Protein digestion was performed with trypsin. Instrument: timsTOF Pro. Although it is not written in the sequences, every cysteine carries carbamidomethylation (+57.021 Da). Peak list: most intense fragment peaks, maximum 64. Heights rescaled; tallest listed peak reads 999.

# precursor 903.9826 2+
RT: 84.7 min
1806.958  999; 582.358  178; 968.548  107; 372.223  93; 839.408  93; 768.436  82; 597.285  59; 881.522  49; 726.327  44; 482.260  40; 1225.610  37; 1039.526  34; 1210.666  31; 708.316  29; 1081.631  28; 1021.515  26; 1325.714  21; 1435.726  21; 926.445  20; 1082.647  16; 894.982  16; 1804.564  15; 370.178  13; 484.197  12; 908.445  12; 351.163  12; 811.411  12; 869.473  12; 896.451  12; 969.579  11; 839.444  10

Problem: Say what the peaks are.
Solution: y3 +PQK (372.22), y5 +PL (582.36), y6 +W (768.44), y7 +L (881.52), y8 +S (968.55), y9 +I (1081.63), y10 +E (1210.67), y11 +D (1325.71), b4 (482.26), b5 +D (597.29), b6 +E (726.33), b7 +I (839.41), b8 +S (926.45), b9 +L (1039.53), b10 +W (1225.61), b12 +PL (1435.73), b3-H2O (351.16), b6-H2O (708.32), b8-H2O (908.45), b9-H2O (1021.52), a7 (811.41), precursor-H2O++ (894.98), precursor (1806.96)

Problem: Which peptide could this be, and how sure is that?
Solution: (-17.03)-QKELDEISLWPLPQK
Match confidence: 99%

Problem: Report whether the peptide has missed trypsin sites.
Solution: Uncut after K2; total 1.